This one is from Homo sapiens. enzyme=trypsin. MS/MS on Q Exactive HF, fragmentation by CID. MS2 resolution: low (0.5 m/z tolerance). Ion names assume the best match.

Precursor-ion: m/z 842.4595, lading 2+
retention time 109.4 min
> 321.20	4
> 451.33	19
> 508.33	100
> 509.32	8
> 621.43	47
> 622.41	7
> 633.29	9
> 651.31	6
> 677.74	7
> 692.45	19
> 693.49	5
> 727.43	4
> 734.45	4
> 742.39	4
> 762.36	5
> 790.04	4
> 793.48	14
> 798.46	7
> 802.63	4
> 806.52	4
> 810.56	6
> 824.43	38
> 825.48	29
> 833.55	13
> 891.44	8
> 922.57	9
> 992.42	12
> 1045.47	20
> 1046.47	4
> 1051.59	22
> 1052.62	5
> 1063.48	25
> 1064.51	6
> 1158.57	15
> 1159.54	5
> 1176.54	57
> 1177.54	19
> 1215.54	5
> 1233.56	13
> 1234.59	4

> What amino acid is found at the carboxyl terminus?
Residue: lysine (K).

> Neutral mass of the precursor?
1682.904 Da, the result of (m/z minus 1.00728) times 2.

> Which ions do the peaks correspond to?
451.33 = y1; 508.33 = y2; 621.43 = y3; 692.45 = y4; 793.48 = y5; 922.57 = y6; 1051.59 = y7; 633.29 = b6; 762.36 = b7; 891.44 = b8; 992.42 = b9; 1063.48 = b10; 1176.54 = b11; 1233.56 = b12; 1045.47 = b10-H2O; 1158.57 = b11-H2O; 1215.54 = b12-H2O; 833.55 = precursor-H2O^2; 509.32 = y2 13C; 622.41 = y3 13C; 693.49 = y4 13C; 1052.62 = y7 13C; 1064.51 = b10 13C; 1159.54 = b11-H2O 13C; 1177.54 = b11 13C; 1234.59 = b12 13C

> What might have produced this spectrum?
TDIFGVEETAIGK(+304.21)
Confidence: confident, 99%

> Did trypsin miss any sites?
None.

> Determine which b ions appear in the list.
b6, b7, b8, b9, b10, b11 and b12.